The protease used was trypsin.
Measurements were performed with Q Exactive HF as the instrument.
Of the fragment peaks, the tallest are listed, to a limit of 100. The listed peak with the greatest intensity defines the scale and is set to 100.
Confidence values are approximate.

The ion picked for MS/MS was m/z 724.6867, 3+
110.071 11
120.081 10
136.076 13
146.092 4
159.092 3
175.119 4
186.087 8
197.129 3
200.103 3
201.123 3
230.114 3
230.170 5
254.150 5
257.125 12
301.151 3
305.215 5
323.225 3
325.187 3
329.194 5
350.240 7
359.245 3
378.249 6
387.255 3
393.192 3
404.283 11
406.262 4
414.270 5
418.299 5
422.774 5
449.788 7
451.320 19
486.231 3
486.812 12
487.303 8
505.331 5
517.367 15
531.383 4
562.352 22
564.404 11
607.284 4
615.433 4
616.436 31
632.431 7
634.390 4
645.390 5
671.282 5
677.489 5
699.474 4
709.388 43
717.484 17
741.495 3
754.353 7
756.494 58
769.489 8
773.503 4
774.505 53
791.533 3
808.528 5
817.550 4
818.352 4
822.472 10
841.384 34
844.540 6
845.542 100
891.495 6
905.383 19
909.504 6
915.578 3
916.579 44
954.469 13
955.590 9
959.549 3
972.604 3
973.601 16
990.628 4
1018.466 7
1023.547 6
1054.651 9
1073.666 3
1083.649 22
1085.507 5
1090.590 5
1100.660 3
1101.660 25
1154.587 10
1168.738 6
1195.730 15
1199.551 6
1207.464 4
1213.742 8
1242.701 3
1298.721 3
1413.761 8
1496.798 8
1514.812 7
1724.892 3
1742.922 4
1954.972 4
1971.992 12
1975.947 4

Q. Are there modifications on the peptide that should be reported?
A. Yes, namely a TMTpro tag on the N-terminus, oxidation on M4 and oxidation on M14.

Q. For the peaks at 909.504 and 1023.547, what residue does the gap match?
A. Gap: 114.043 | Match: asparagine (N) | Residue mass: 114.043

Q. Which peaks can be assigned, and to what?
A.
| m/z | ion |
|---|---|
| 120.081 | imm. F |
| 136.076 | imm. Y |
| 175.119 | y1 |
| 305.215 | tag ion |
| 329.194 | y3-CH4SO |
| 393.192 | y3 |
| 406.262 | b1 |
| 505.331 | b2 |
| 562.352 | b3 |
| 607.284 | y5-CH4SO |
| 645.390 | b4-CH4SO |
| 671.282 | y5 |
| 709.388 | b4 |
| 754.353 | y6-CH4SO |
| 818.352 | y6 |
| 822.472 | b5 |
| 841.384 | y7-CH4SO |
| 891.495 | b6-H2O |
| 905.383 | y7 |
| 909.504 | b6 |
| 954.469 | y8-CH4SO |
| 959.549 | b7-CH4SO |
| 1018.466 | y8 |
| 1023.547 | b7 |
| 1085.507 | y9-CH4SO |
| 1090.590 | b8-CH4SO |
| 1154.587 | b8 |
| 1199.551 | y10-CH4SO |

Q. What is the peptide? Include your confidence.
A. [TMTpro]-TVGM[Oxidation]LSNMISFYDM[Oxidation]AR
Est. probability: 0.99

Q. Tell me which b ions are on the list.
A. b1, b2, b3, b4, b5, b6, b7 and b8.